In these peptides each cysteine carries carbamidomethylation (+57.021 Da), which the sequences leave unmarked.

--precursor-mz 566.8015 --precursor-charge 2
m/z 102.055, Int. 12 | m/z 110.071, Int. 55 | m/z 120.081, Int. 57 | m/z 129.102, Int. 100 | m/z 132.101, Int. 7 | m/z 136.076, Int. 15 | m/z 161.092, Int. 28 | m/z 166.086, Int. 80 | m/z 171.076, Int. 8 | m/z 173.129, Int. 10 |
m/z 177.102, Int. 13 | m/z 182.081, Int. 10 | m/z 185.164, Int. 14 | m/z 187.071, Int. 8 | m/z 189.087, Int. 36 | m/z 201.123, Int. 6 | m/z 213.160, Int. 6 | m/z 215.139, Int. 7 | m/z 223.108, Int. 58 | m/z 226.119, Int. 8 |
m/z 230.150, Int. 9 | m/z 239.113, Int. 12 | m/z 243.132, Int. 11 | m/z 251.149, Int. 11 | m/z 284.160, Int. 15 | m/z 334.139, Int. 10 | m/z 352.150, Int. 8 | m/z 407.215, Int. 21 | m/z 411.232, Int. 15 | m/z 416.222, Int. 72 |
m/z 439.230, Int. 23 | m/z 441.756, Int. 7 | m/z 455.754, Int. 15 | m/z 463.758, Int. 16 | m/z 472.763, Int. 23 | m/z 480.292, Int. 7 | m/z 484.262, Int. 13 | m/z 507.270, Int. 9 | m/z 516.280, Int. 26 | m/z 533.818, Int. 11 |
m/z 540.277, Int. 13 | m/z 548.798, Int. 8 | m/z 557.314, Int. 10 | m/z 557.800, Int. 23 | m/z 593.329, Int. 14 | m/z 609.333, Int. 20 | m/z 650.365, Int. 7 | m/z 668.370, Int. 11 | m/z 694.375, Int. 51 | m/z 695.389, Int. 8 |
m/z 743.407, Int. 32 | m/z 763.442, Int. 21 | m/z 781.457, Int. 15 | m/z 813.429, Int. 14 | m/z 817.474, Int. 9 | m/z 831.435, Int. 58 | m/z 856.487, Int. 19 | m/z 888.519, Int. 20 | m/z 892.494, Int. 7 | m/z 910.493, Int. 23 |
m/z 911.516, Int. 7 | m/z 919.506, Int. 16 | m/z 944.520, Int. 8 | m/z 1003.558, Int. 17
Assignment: TSLHTKLEGF
Match confidence: 99%
PTMs: none | Formula: C51H81N13O16 | Theoretical neutral mass: 1131.5924 Da | Share of listed intensity explained: 73% | From protein: Proteasome activator complex subunit 1 (PSME1, Q06323) | Taxon: Homo sapiens | Neutral mass: 1131.588 Da
Fragment assignments:
166.086 y1+
223.108 y2+
352.150 y3+
593.329 y5+
694.375 y6+
831.435 y7+
416.222 y7++
944.520 y8+
472.763 y8++
516.280 y9++
189.087 b2+
439.230 b4+
540.277 b5+
668.370 b6+
781.457 b7+
910.493 b8+
455.754 b8++
484.262 b9++
334.139 y3-H2O+
813.429 y7-H2O+
407.215 y7-H2O++
463.758 y8-H2O++
507.270 y9-H2O++
171.076 b2-H2O+
284.160 b3-H2O+
650.365 b6-H2O+
763.442 b7-H2O+
892.494 b8-H2O+
161.092 a2+
411.232 a4+
557.800 prec-H2O++
173.129 internal SL-CO
187.071 internal EG
201.123 internal SL
215.139 internal LE-CO
230.150 internal TK
239.113 internal HT
243.132 internal LE
251.149 internal LH
480.292 internal LHTK
102.055 Imm-E
110.071 Imm-H
120.081 Imm-F

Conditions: The analysed material came from Homo sapiens. Dissociation method: HCD.